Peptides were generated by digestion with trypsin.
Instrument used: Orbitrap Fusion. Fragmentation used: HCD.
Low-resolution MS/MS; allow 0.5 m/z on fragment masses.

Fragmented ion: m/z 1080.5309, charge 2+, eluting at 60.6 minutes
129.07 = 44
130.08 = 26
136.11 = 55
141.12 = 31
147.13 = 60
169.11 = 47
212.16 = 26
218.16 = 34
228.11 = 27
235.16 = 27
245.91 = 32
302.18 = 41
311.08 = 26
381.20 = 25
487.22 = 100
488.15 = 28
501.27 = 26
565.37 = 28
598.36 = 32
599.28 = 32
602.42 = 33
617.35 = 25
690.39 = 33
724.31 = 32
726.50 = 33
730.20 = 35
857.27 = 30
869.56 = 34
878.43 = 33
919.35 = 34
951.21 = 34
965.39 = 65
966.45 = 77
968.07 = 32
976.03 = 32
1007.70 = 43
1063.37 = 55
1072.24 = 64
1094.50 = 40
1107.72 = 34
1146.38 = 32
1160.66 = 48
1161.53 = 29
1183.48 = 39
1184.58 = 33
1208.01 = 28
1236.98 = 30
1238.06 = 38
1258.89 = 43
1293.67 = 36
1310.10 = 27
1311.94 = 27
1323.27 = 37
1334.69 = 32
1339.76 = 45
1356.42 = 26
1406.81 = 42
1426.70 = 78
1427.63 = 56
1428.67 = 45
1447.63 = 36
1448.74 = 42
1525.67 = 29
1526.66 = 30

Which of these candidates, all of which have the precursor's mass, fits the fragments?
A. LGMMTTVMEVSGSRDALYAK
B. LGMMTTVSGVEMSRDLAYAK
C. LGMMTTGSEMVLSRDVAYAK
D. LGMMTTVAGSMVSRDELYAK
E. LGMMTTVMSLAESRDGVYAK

Candidate B. For the b and y ions, the match counts are 9 for A, 12 for B, 6 for C, 7 for D and 7 for E.

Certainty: high
Explained peaks: y1-H2O = 129.07, immonium Y = 136.11, y1 = 147.13, y2 = 218.16, b3 = 302.18, y3 = 381.20, y5 = 565.37, b6-H2O = 617.35, b9 = 878.43, b19++ = 1007.70, y10 = 1183.48, y10 13C = 1184.58, y12 = 1339.76, y13 = 1426.70, y13 13C = 1427.63, y14 = 1525.67, y14 13C = 1526.66